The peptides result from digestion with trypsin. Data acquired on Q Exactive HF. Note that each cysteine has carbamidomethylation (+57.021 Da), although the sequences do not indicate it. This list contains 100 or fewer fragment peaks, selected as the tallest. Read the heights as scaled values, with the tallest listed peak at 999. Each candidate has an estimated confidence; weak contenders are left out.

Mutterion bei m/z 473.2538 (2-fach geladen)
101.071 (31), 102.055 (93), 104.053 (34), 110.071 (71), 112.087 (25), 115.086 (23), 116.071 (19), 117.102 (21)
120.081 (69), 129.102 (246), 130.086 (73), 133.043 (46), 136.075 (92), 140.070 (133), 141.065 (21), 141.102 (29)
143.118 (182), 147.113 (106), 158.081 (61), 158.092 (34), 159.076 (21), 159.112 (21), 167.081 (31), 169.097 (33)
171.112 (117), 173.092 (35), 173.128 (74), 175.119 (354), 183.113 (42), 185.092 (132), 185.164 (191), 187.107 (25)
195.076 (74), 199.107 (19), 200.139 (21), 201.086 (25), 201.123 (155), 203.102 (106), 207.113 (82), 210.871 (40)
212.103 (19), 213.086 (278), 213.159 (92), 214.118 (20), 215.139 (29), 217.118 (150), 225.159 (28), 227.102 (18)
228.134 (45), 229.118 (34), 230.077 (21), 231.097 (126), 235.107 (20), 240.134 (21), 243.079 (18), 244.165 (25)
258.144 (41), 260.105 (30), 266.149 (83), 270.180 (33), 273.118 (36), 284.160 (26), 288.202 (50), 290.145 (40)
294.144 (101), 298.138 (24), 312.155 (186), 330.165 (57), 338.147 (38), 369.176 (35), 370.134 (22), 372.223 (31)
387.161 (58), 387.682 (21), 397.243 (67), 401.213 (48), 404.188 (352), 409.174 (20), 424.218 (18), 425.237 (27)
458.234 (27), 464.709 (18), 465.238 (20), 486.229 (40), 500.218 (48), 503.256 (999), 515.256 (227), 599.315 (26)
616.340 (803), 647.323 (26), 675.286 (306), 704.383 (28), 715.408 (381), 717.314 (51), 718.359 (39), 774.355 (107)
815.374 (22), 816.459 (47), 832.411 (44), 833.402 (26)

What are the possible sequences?
ETVIVNDR (very high, 99%)

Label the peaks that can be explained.
102.055 a1; 112.087 immonium R-17; 158.092 y1-17; 173.128 internal TV-28; 175.119 y1; 183.113 internal TV-18; 185.164 internal VI-28; 201.123 internal TV; 203.102 a2; 213.086 b2-18; 213.159 internal VI; 214.118 internal VN; 230.077 internal ND; 231.097 b2; 273.118 y2-17; 290.145 y2; 312.155 b3-18; 330.165 b3; 387.161 y3-17; 404.188 y3; 425.237 b4-18; 486.229 y4-17; 503.256 y4; 599.315 y5-17; 616.340 y5; 715.408 y6; 816.459 y7
Likely interfering peptide: GLVCGGPER (2+), giving 171.112 b2; 270.180 b3; 401.213 y3; 458.234 y4; 515.256 y5; 675.286 y6; 774.355 y7